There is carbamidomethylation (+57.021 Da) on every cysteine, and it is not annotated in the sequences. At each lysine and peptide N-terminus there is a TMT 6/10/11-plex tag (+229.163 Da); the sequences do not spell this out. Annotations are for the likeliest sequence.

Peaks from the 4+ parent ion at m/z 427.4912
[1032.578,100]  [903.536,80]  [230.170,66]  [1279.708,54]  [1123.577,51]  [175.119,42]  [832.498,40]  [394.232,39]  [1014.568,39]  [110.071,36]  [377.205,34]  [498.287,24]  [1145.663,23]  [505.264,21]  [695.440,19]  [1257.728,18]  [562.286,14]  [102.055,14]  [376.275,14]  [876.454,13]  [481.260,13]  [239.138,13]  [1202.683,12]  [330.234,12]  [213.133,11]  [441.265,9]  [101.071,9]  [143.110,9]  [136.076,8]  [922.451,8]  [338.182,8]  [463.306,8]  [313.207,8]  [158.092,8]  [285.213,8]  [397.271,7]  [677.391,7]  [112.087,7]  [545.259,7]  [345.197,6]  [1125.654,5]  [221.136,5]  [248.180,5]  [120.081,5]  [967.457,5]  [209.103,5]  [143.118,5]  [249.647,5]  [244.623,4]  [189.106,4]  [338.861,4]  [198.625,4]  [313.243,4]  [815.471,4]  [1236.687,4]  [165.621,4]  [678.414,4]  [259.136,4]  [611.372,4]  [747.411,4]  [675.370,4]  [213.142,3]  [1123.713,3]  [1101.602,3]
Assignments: 175.12 is y1 | 338.18 is y2 | 695.44 is y3 | 832.50 is y4 | 903.54 is y5 | 1032.58 is y6 | 1145.66 is y7 | 1202.68 is y8 | 377.21 is b1 | 505.26 is b2 | 562.29 is b3 | 675.37 is b4 | 158.09 is y1-NH3 | 678.41 is y3-NH3 | 815.47 is y4-NH3 | 1014.57 is y6-H2O | 441.27 is b2-CH4SO | 498.29 is b3-CH4SO | 545.26 is b3-NH3 | 611.37 is b4-CH4SO | 209.10 is int(AH) | 101.07 is immonium Q | 102.06 is immonium E | 110.07 is immonium H | 112.09 is immonium R-NH3 | 136.08 is immonium Y | 230.17 is cleaved tag
Peptide: M[+15.9949]QGLEAHKYR - 99%
Modified residues: oxidation on M1
Elemental formula: C69[13C]8H125N19[15N]2O20S
Calculated monoisotopic mass: 1705.9340 Da
Bond coverage: 9 of 9
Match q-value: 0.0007
From protein: Tricarboxylate transport protein, mitochondrial (SLC25A1, P53007)
Neutral mass: 1705.936 Da
Residues the ladder does not order: none

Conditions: This one is from Homo sapiens. Sample details: material: esophageal biopsy; multiplexed: Barrett's esophagus, paired adjacent normal and non-Barrett's control biopsies. The protease here was trypsin. The experiment used Q Exactive HF-X as its mass spectrometer. Processing: isotope clusters collapsed and converted to charge 1; other peaks left as measured.